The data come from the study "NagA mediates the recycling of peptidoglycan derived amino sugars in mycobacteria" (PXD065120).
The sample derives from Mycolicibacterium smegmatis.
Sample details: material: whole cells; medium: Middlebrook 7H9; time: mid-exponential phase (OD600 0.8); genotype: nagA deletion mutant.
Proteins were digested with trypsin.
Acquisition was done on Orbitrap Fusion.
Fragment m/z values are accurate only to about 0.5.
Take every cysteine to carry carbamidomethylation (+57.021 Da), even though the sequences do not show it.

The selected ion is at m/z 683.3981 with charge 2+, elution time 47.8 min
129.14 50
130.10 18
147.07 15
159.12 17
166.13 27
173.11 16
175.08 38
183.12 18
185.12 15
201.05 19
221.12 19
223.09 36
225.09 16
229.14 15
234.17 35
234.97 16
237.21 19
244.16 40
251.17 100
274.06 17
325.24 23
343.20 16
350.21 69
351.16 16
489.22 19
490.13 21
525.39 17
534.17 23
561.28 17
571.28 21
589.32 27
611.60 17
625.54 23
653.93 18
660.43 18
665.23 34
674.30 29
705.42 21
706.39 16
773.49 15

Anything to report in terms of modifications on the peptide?
No modifications to list.

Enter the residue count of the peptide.
Residues: 13.

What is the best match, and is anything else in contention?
{"IHVLAPSGTFVPK": "firm, 99%"}

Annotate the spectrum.
129.14 is y1-H2O, 147.07 is y1, 223.09 is a2, 244.16 is y2, 251.17 is b2, 325.24 is y3-H2O, 343.20 is y3, 350.21 is b3, 351.16 is b3 13C, 674.30 is parent-H2O++

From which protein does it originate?
3-ketosteroid-9-alpha-monooxygenase, ferredoxin reductase component (kshB, A0R525), residues 105 to 117.

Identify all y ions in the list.
y1, y2 and y3.

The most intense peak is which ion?
m/z 251.17 = b2; the first 2 residues (IH), charge 1+.

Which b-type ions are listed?
b2 and b3.